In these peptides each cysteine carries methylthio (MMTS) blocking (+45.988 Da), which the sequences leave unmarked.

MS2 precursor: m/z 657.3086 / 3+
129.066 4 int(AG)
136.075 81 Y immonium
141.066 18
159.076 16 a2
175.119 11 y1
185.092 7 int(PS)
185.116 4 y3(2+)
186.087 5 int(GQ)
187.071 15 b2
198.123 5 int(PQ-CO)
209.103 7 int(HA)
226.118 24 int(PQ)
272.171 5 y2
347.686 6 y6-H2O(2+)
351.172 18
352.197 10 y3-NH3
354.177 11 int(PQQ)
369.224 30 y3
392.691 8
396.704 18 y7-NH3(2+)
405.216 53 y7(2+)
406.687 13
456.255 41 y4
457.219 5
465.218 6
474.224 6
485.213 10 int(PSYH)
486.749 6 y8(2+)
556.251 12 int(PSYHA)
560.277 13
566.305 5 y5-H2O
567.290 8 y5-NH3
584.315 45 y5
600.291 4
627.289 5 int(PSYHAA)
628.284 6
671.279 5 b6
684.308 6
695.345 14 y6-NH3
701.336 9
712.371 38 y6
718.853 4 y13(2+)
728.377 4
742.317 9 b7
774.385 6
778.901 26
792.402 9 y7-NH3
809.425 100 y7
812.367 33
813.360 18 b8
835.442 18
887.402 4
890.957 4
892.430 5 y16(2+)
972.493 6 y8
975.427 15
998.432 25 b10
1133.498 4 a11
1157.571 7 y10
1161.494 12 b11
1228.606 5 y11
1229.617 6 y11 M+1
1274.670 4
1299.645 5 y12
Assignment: ADPSYHAAGQYPQQSPPR
Conf.: very high, 99%
Modified residues: none; Elemental formula: C86H124N26O28; Theoretical neutral mass: 1968.9078 Da; Error: -2.0 ppm; Matched intensity: 76%; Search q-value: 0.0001; Measured neutral mass: 1968.904 Da

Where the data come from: The sample derives from Marchantia polymorpha. Enzyme: trypsin. The instrument was Orbitrap Exploris 480, and the fragmentation method was HCD.